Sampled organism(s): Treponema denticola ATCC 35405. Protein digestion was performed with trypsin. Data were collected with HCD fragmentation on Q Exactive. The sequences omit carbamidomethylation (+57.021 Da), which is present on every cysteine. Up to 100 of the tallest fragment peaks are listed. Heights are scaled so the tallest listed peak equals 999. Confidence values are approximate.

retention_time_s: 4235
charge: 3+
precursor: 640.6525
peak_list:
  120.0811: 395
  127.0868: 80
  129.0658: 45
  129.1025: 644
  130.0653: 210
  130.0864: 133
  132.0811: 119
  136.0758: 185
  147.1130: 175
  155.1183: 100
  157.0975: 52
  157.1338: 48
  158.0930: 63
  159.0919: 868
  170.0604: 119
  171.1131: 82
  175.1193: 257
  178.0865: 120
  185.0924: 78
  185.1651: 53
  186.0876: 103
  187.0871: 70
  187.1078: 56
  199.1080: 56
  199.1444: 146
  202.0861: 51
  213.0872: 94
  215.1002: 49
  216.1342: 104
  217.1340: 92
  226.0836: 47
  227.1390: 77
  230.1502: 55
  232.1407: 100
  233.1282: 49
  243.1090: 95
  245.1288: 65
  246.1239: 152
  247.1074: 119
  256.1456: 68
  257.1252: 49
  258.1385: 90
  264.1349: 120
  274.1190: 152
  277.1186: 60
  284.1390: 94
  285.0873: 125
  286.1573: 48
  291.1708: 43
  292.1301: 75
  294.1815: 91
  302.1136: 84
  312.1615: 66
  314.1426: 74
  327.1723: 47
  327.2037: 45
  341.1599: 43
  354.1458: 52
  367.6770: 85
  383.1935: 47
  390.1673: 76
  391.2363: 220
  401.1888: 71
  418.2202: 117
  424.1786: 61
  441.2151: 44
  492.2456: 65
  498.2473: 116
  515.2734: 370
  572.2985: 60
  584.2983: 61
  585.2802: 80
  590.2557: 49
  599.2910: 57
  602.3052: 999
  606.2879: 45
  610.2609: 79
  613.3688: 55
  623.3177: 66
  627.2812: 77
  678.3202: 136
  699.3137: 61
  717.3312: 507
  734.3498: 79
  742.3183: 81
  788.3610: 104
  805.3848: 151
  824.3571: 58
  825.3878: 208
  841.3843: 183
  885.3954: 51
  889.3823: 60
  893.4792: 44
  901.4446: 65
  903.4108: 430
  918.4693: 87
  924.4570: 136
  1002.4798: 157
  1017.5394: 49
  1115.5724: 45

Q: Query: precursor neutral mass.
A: 1918.936 Da, where the mass equals 3 times (m/z − 1.00728).

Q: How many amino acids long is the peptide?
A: 16 residues in total.

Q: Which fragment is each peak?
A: 175.1193 = y1 | 232.1407 = y2 | 418.2202 = y3 | 515.2734 = y4 | 258.1385 = y4 2+ | 602.3052 = y5 | 717.3312 = y6 | 903.4108 = y7 | 1002.4798 = y8 | 1115.5724 = y9 | 216.1342 = b2 | 492.2456 = b4 | 606.2879 = b5 | 734.3498 = b6 | 367.6770 = b6 2+ | 805.3848 = b7 | 918.4693 = b8 | 1017.5394 = b9 | 158.0930 = y1-NH3 | 498.2473 = y4-NH3 | 584.2983 = y5-H2O | 585.2802 = y5-NH3 | 885.3954 = y7-H2O | 199.1080 = b2-NH3 | 788.3610 = b7-NH3 | 901.4446 = b8-NH3 | 157.0975 = int. SP-CO | 185.0924 = int. SP | 243.1090 = int. NQ | 256.1456 = int. PW-CO | 274.1190 = int. WD-CO | 277.1186 = int. FE | 284.1390 = int. PW | 286.1573 = int. VW | 302.1136 = int. WD | 341.1599 = int. PWG | 120.0811 = immonium F | 159.0919 = immonium W

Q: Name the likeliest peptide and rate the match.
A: SKFENQALVWDSPWGR
Probability: 98%

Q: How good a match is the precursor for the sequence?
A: The m/z should be 640.6515 in theory, so the error is +1.6 ppm.

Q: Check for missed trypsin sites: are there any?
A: It contains 1, located after K2.